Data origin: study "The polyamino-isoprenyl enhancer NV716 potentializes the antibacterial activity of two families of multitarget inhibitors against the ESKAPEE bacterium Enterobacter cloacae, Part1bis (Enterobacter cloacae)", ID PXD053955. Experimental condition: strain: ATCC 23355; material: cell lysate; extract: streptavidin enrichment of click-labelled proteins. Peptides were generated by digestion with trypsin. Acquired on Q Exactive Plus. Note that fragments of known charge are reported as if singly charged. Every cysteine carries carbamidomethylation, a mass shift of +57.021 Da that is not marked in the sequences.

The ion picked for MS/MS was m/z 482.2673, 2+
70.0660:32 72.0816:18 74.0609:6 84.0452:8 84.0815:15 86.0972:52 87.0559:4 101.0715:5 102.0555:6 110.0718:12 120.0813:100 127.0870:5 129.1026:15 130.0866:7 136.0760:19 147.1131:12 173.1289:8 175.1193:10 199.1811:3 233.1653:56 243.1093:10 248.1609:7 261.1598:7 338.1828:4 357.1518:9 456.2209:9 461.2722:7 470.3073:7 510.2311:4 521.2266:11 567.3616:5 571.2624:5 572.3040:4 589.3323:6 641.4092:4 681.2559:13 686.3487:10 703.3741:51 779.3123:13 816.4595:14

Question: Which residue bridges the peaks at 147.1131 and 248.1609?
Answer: Spacing 101.0478 -> threonine (T), residue mass 101.0477.

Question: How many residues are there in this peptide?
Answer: A total of 8 residues.

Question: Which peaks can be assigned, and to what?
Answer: 147.1131 = y(1) +K, 248.1609 = y(2) +T, 461.2722 = y(4) +NV, 589.3323 = y(5) +Q, 703.3741 = y(6) +N, 816.4595 = y(7) +L, 261.1598 = b(2) +FL, 129.1026 = y(1)-H2O, 130.0866 = y(1)-NH3, 572.3040 = y(5)-NH3, 686.3487 = y(6)-NH3, 233.1653 = a(2), 243.1093 = int. NQ, 357.1518 = int. NQN, 456.2209 = int. NQNV, 72.0816 = imm. V, 74.0609 = imm. T, 84.0452 = imm. Q-NH3, 84.0815 = imm. K-NH3, 86.0972 = imm. L/I, 87.0559 = imm. N, 101.0715 = imm. Q, 120.0813 = imm. F

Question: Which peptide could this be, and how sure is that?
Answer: FLNQNVTK (0.99)

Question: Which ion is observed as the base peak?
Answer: Identity of m/z 120.0813: imm. F - the immonium ion of phenylalanine.

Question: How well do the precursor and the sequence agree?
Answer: Theoretical m/z 482.2665; mass error +1.6 ppm.

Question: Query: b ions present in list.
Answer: b2.

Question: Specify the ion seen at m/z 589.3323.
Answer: m/z 589.3323 is y(5): the last 5 residues (QNVTK), charge 1+.